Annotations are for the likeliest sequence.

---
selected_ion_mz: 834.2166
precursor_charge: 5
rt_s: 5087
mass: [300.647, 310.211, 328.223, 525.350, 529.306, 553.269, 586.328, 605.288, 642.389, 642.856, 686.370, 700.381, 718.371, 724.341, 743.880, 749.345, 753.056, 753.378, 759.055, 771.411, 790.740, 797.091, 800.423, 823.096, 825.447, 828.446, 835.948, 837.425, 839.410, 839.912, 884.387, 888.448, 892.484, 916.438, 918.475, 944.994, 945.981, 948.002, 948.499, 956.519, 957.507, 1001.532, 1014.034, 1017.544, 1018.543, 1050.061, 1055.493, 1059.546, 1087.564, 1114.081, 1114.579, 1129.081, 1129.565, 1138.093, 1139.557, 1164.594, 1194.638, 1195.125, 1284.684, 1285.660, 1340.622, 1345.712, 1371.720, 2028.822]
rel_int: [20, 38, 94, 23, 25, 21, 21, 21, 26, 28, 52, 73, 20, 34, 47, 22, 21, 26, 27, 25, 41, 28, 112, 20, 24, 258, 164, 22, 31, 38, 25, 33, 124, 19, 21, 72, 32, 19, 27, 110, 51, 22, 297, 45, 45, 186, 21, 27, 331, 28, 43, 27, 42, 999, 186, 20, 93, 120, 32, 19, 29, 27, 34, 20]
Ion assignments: 525.350 [y4], 771.411 [y6], 918.475 [y7], 1017.544 [y8], 1345.712 [y11], 888.448 [y15^2], 944.994 [y16^2], 1001.532 [y17^2], 1050.061 [y18^2], 700.381 [y18^3], 1114.081 [y20^2], 1164.594 [y21^2], 553.269 [b10^2], 1018.543 [y8 iso1], 1114.579 [y20^2 iso1]
Proposed peptide: VNPSQTHNNLYAWGQETGAPILTDDVSLQVFMDHLKK
Posterior probability: 0.90
Runners-up: none
Formula: C185H284N50O58S
Calculated monoisotopic mass: 4166.0531 Da
Mass error: -1.6 ppm
Matched intensity: 15%
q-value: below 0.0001
Source protein: Protein transport protein Sec23B (SEC23B, Q15437)
Protein positions: 724-760
Protein's organism: Homo sapiens
Another precursor seems to contribute: ILTFDQLALDSPKGCGTVLLSGPR (3+), giving 328.223 [b3], 529.306 [y5], 642.389 [y6], 718.371 [b6], 1059.546 [y11]

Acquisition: Sample: Homo sapiens. Sample details: strain: HEK293; material: cell lysate; extract: GFP-Trap affinity pull-down. Proteolysis was carried out with trypsin. Instrument: Q Exactive HF-X (fragmentation by HCD).